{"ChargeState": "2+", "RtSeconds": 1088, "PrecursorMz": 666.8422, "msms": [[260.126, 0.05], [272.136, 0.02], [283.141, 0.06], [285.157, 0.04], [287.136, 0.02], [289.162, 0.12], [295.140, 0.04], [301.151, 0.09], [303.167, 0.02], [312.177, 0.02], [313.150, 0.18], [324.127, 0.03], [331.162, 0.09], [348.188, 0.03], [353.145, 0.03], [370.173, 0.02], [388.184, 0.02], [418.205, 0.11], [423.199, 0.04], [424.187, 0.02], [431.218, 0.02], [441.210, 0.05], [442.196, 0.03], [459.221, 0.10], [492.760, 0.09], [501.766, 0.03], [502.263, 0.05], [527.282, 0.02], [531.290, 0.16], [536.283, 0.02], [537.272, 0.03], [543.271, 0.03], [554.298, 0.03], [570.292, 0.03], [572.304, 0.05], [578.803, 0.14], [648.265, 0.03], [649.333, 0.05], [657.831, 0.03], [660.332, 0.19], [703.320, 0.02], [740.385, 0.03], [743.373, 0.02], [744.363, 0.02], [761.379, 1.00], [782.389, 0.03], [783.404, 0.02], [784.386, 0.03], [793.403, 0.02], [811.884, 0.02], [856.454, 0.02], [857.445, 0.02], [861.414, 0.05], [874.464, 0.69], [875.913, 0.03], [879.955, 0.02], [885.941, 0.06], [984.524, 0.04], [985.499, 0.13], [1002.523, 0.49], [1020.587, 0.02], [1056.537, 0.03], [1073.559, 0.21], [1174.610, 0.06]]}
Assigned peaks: 289.162 is y2 +NR, 418.205 is y3 +E, 531.290 is y4 +L, 660.332 is y5 +E, 761.379 is y6 +T, 874.464 is y7 +I, 1002.523 is y8 +Q, 501.766 is y8²⁺, 1073.559 is y9 +A, 1174.610 is y10 +T, 260.126 is b3 +AST, 331.162 is b4 +A, 459.221 is b5 +Q, 572.304 is b6 +I, 272.136 is y2-NH3, 743.373 is y6-H2O, 856.454 is y7-H2O, 857.445 is y7-NH3, 985.499 is y8-NH3, 492.760 is y8-H2O²⁺, 1056.537 is y9-NH3, 578.803 is y10-H2O²⁺, 313.150 is b4-H2O, 441.210 is b5-H2O, 442.196 is b5-NH3, 554.298 is b6-H2O, 784.386 is b8-H2O, 303.167 is a4, 657.831 is parent-H2O²⁺, 283.141 is internal TAQ-H2O, 301.151 is internal TAQ, 388.184 is internal STAQ
Sequences that fit:
- ASTAQITELENR, 99%
PTMs: none | Explained intensity: 82% | Cleavages seen: 9 of 11 | Protein match: Transporter, MotA/TolQ/ExbB proton channel family (MXAN_5753, Q1D0D3) | Residues: 128-139 | Precursor neutral mass: 1331.670 Da | Residues whose order the peaks leave open: A1-S2, N11-R12

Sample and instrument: organism=Myxococcus xanthus DK 1622. Sample details: strain: DK1622 background; material: cells. Cleaved with trypsin. Acquisition details: instrument Orbitrap Exploris 480, fragmentation HCD.